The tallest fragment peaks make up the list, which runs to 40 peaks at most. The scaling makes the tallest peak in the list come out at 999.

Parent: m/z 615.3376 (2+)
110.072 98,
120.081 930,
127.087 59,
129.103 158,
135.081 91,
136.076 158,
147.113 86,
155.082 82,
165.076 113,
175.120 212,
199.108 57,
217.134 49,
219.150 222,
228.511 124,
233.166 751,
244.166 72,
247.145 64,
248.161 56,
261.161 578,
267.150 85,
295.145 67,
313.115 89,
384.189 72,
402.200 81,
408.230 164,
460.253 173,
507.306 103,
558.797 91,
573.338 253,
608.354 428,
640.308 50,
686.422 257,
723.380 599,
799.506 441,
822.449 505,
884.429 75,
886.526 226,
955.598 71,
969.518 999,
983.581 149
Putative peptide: LFFVDTGFKR [99%]
Molecular formula: C60H88N14O14
Calculated mass: 1228.6604 Da
Precursor mass error: +0.2 ppm
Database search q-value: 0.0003
From protein: Ribosome biogenesis protein NOP53 (Nop53, Q8BK35)
Species: Mus musculus
Measured neutral mass: 1228.661 Da
Stretches of unproven order: V4-D5, G7-K9
Peaks accounted for: 120.081 [immonium F], 175.120 [y1], 219.150 [internal FV-28], 233.166 [a2], 247.145 [internal FV], 261.161 [b2], 267.150 [internal FF-28], 295.145 [internal FF], 408.230 [b3], 558.797 [y9(2+)], 608.354 [y5], 723.380 [b6], 822.449 [y7], 969.518 [y8]

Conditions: organism=Mus musculus. Digested with trypsin. The instrument used was Q Exactive HF. Fragments with a clear isotope pattern were recalculated as singly charged ions.